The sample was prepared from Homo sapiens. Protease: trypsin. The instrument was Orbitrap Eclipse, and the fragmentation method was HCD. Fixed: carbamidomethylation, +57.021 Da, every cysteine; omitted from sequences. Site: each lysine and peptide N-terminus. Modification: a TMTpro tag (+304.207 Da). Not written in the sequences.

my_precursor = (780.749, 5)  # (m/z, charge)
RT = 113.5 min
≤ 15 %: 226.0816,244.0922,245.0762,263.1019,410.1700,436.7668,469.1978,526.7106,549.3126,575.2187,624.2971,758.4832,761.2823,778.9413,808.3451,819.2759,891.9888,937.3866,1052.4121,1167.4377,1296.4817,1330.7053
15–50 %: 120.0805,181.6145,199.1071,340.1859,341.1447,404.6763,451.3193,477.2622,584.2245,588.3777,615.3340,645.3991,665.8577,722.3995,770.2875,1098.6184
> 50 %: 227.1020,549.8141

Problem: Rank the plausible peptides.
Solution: GDM(ox)S(ph)DEDDENEFFDAPEIITMPENLGHK - 0.99

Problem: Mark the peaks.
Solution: 120.0805 immonium F, 199.1071 int PE-CO, 226.0816 int EN-H2O, 227.1020 int PE, 244.0922 int EN, 245.0762 int DE, 263.1019 int FD, 340.1859 int PEI, 341.1447 int PEN, 410.1700 int FFD, 436.7668 y5++, 451.3193 y1, 477.2622 b2, 549.8141 y7++, 588.3777 y2, 615.3340 y8++, 624.2971 b3, 645.3991 y3, 665.8577 y9++, 722.3995 y10++, 758.4832 y4, 778.9413 y11++, 808.3451 b5-H3PO4, 891.9888 y13++, 937.3866 b6-H3PO4, 1052.4121 b7-H3PO4, 1098.6184 y7, 1167.4377 b8-H3PO4, 1296.4817 b9-H3PO4, 1330.7053 y9

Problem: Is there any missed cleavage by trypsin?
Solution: Missed cleavages: none.

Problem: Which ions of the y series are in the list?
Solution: y1, y2, y3, y4, y5, y7, y8, y9, y10, y11 and y13.

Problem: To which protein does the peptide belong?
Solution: Oxysterol-binding protein 1 (OSBP, P22059), residues 348 to 375.